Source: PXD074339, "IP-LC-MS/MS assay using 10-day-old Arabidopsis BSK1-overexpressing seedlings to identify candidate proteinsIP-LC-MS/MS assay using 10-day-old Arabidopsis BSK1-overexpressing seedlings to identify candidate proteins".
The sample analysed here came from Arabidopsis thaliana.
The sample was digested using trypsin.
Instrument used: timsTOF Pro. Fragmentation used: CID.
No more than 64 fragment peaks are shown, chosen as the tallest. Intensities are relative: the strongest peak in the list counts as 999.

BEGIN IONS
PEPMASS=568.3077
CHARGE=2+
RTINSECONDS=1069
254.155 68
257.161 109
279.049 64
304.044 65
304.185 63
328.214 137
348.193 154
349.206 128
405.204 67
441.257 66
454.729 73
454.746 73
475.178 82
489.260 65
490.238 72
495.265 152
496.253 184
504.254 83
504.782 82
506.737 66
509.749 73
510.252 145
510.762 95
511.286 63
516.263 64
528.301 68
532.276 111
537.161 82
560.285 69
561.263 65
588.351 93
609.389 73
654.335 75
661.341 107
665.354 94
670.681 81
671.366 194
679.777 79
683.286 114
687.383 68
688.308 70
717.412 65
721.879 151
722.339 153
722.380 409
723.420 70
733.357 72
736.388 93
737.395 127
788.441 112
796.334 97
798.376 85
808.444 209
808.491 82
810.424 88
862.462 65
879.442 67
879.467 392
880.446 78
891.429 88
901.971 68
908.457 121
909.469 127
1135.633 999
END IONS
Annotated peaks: b2+ = 257.16 | y3+ = 348.19 | y4+ = 495.27 | y6+ = 737.40 | b7+ = 788.44 | y7+ = 808.44 | y8+ = 879.47 | precursor+ = 1135.63
Potential peptides:
- AK[Carbamidomethyl]AAEIFSNK	0.25
- [Carbamidomethyl]-AKAAEIFSNK	0.15
The fragments leave the site open.
Measured neutral mass: 1134.601 Da